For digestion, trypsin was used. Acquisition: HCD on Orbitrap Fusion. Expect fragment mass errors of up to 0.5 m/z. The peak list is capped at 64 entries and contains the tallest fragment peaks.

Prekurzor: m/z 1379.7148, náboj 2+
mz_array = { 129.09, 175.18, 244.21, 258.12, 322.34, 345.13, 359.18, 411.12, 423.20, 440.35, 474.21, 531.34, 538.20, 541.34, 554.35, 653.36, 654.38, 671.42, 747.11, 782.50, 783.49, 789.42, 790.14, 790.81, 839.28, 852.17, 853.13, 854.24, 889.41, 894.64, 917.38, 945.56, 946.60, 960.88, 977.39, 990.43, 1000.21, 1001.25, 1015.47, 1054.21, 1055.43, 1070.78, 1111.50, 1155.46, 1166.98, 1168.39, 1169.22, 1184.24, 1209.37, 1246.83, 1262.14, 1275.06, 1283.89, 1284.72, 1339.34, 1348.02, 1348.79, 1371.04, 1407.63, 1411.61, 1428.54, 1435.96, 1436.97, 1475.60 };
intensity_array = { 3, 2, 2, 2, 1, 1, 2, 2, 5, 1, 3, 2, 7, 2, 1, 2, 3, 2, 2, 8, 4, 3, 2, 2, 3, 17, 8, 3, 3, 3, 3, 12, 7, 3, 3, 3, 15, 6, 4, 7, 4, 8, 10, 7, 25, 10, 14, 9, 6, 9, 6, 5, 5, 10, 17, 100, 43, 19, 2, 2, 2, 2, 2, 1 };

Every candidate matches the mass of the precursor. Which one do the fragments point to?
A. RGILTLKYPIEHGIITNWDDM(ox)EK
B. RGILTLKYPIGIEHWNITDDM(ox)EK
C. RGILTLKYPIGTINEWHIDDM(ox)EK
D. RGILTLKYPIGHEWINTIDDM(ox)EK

Select A (RGILTLKYPIEHGIITNWDDM(ox)EK).

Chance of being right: 99%
Ion assignments: 945.56 is b8 | 1111.50 is b19++ | 1284.72 is b11 | 782.50 is b7 | 538.20 is y4 | 946.60 is b8 13C | 783.49 is b7 13C | 839.28 is y6 | 654.38 is b6 | 653.36 is y5 | 258.12 is y2-H2O | 541.34 is b5